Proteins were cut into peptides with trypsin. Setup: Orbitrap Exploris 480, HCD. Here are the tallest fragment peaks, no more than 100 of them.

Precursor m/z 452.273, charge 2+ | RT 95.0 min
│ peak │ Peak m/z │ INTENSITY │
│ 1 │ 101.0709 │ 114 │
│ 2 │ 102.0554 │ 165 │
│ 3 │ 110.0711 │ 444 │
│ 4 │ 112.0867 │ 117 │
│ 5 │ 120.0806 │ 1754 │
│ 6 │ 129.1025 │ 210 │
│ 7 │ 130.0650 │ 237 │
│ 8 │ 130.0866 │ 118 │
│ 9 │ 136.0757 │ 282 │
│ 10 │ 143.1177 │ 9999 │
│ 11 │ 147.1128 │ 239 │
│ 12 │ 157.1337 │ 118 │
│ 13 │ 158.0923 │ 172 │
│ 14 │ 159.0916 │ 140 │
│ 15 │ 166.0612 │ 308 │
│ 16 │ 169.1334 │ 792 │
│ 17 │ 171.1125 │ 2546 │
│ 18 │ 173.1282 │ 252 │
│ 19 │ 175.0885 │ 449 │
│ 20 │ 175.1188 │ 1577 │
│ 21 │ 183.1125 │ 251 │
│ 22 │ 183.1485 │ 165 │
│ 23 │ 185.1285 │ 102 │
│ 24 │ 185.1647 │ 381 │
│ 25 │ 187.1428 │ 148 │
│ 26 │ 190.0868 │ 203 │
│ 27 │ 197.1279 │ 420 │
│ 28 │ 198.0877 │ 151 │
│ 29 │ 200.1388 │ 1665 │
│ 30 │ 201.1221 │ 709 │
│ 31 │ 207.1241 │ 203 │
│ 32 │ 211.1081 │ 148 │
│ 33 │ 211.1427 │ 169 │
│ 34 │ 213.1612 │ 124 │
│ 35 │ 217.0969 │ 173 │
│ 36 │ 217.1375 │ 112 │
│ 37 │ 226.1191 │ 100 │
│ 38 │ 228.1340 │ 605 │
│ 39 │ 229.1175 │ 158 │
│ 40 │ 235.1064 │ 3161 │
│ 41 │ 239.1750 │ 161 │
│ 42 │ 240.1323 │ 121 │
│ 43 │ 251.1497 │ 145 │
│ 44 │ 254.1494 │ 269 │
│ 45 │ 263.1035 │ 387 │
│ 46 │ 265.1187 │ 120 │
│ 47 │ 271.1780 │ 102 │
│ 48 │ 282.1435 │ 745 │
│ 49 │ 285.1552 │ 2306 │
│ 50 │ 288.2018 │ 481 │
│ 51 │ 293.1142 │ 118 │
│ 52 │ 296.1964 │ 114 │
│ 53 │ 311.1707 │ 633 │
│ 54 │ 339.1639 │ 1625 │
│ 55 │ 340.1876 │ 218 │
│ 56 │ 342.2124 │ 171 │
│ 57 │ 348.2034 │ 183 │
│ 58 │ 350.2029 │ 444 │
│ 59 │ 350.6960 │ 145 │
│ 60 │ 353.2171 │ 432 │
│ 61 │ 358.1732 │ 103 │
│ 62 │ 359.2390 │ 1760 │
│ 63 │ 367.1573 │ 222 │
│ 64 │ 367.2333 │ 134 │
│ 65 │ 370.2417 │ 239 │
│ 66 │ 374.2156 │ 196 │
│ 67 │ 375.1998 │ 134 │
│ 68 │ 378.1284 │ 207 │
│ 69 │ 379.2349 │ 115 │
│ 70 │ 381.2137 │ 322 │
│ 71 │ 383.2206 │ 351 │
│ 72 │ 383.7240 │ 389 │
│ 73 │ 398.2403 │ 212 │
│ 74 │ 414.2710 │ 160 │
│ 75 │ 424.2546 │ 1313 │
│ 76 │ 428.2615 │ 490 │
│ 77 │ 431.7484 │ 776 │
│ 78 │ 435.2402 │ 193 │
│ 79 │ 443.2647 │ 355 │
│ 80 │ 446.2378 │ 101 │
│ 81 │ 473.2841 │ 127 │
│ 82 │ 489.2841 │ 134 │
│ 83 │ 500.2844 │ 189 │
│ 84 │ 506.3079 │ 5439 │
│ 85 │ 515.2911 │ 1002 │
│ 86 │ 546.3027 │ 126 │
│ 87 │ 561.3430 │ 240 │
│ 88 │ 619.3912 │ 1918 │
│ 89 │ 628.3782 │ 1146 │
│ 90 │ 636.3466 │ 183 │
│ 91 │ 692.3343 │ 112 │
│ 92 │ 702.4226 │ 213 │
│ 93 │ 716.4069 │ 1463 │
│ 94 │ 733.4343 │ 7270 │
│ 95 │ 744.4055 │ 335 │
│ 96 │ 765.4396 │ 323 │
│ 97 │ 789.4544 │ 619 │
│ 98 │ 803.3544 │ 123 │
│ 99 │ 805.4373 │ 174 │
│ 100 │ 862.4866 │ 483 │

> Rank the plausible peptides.
GINLFAIR
Certainty: confident
Other possibilities: nothing close

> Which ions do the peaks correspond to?
112.0867 (imm. R-NH3); 120.0806 (imm. F); 143.1177 (a_2); 157.1337 (int. AI-CO); 158.0923 (y_1-NH3); 171.1125 (b_2); 175.1188 (y_1); 185.1285 (int. AI); 200.1388 (int. IN-CO); 228.1340 (int. IN); 271.1780 (y_2-NH3); 285.1552 (b_3); 288.2018 (y_2); 342.2124 (y_3-NH3); 359.2390 (y_3); 370.2417 (a_4); 375.1998 (int. NLF); 381.2137 (b_4-NH3); 398.2403 (b_4); 443.2647 (precursor-H2O++); 446.2378 (int. NLFA); 489.2841 (y_4-NH3); 506.3079 (y_4); 619.3912 (y_5); 716.4069 (y_6-NH3); 733.4343 (y_6)
Likely co-fragmented peptide: DFDIPHLSPVGR, charge 3, m/z 451.57; its peaks: 263.1035 (b_2); 378.1284 (b_3); 428.2615 (y_4); 515.2911 (y_5); 628.3782 (y_6); 765.4396 (y_7); 862.4866 (y_8)